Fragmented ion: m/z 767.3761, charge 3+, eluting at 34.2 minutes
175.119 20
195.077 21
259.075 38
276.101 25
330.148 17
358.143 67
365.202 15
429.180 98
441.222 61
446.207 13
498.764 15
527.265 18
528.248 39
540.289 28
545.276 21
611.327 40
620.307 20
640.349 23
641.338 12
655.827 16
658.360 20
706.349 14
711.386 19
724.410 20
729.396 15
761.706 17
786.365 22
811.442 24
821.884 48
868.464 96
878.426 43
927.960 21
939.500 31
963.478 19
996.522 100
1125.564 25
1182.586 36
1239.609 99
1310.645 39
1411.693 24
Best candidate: QM[Oxidation]VAVIAC[Carbamidomethyl]TAGGEGAGSLAVHER 99%
Modified residues: oxidation on M2 and carbamidomethylation on C8
Formula: C94H158N30O33S2
Theoretical neutral mass: 2299.1049 Da
Measured neutral mass: 2299.106 Da
Stretches of unproven order: Q1-M2, H21-E22
Peak assignments:
y1	175.119
y3	441.222
y4	540.289
y5	611.327
y6	724.410
y7	811.442
y8	868.464
y9	939.500
y10	996.522
y10++	498.764
y11	1125.564
y12	1182.586
y13	1239.609
y13++	620.307
y14	1310.645
y14++	655.827
y15	1411.693
y15++	706.349
y16++	786.365
y17++	821.884
y18++	878.426
y19++	927.960
y20++	963.478
b2	276.101
b4	446.207
b5	545.276
b6	658.360
b7	729.396
b2-NH3	259.075
b3-NH3	358.143
b4-NH3	429.180
b5-H2O	527.265
b5-NH3	528.248
b6-H2O	640.349
b6-NH3	641.338
b7-H2O	711.386
parent-NH3+++	761.706

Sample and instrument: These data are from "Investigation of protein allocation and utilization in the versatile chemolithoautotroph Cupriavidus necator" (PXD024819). Derived from Cupriavidus necator H16. Sample details: strain: H16 (DSM 428); genome: GCA_000009285.2; material: whole cells; setting: chemostat steady state; medium: minimal medium, ammonium limitation (fructose carbon source); dilution rate: 0.25 per hour. Proteins were subjected to digestion with trypsin. The instrument was Q Exactive HF, and the fragmentation method was HCD.